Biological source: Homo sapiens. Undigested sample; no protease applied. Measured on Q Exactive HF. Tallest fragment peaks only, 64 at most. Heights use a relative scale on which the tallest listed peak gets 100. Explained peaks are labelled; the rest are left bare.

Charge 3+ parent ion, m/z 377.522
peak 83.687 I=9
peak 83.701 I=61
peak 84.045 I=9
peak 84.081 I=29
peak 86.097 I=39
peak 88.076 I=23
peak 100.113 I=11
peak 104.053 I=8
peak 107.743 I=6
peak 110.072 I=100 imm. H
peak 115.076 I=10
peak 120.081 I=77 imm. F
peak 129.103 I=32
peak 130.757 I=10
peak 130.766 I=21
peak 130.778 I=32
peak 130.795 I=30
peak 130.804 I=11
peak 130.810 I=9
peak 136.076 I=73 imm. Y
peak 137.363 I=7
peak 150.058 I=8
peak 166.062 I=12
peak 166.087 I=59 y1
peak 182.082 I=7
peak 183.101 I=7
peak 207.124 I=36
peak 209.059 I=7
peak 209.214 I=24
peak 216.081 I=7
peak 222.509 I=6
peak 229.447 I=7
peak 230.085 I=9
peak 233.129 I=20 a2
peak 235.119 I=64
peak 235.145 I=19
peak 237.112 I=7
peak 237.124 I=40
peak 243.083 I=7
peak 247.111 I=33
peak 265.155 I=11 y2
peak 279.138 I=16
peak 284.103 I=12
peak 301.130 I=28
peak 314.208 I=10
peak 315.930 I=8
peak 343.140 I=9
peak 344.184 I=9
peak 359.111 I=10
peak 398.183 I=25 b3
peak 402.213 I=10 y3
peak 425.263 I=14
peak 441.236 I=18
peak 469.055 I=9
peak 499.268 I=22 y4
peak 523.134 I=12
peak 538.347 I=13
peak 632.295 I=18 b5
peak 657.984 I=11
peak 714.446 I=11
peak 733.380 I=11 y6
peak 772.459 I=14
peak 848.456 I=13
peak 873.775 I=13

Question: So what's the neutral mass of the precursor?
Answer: Evaluating 3 × (m/z − 1.00728) gives 1129.544 Da.

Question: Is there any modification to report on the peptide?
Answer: No reportable modification.

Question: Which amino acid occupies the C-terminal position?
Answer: Phenylalanine, i.e. F.

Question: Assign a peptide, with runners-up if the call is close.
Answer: PYHPHPHVF (prob. 0.99)

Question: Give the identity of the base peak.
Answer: m/z 110.072, ion imm. H, the immonium ion of histidine.